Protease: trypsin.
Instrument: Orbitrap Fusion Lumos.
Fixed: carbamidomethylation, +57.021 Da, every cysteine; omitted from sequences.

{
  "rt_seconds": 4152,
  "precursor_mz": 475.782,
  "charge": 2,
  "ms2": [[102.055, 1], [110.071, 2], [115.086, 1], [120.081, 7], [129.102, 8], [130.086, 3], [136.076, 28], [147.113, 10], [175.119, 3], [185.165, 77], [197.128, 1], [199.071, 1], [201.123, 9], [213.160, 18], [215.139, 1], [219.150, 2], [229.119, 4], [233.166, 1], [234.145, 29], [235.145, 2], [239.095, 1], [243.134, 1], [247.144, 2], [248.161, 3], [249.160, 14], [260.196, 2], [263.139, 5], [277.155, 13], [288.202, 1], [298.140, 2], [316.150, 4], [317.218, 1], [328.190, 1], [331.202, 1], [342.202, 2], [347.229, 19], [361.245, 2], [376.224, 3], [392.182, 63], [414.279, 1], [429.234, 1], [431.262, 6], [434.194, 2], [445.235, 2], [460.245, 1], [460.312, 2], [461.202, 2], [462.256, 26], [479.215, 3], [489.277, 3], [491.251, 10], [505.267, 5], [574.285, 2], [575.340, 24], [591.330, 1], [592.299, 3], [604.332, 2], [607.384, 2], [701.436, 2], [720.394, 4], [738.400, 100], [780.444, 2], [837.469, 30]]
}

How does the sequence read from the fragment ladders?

The 2+ precursor ion, m/z 475.782, has neutral mass 949.549 Da.

y ions in order from the C-terminus, measured from water plus a proton (19.018):
y1 147.113: +128.095 = K
y2 234.145: +87.032 = S
y3 347.229: +113.084 = L/I
y4 462.256: +115.027 = D
y5 575.340: +113.084 = L/I
y6 738.400: +163.060 = Y
y7 837.469: +99.069 = V
Spacing between the final y ion and MH+: 113.09 = L/I

b ladder, starting at 1.007 for a proton, read from the N-terminus:
b2 213.160: +212.153 = a gap consistent with L/I + V
b3 376.224: +163.064 = Y
b5 604.332: +228.108 = a gap consistent with D + L/I, or E + V, or M + P
Gap from the last b ion to MH+ - H2O: 328.21 = a gap (residues unknown)

The matched peptide reads IVYLDISK and has a calculated mass of 949.548 Da. The steps do not tell L from I, so the letters chosen there are not shown by the ladders.

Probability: 99%
Explained peaks: 738.400: y6, 185.165: a2, 392.182: int. YLD, 837.469: y7, 234.145: y2, 136.076: immonium Y, 462.256: y4, 575.340: y5, 347.229: y3, 213.160: b2, 249.160: int. YL-CO, 277.155: int. YL, 491.251: int. VYLD, 147.113: y1, 201.123: int. IS, 129.102: y1-H2O, 505.267: int. YLDI, 263.139: int. VY, 229.119: int. LD, 720.394: y6-H2O, 316.150: int. DIS, 130.086: y1-NH3, 376.224: b3, 604.332: b5, 235.145: int. VY-CO, 298.140: int. DIS-H2O, 342.202: int. LDI, 429.234: int. LDIS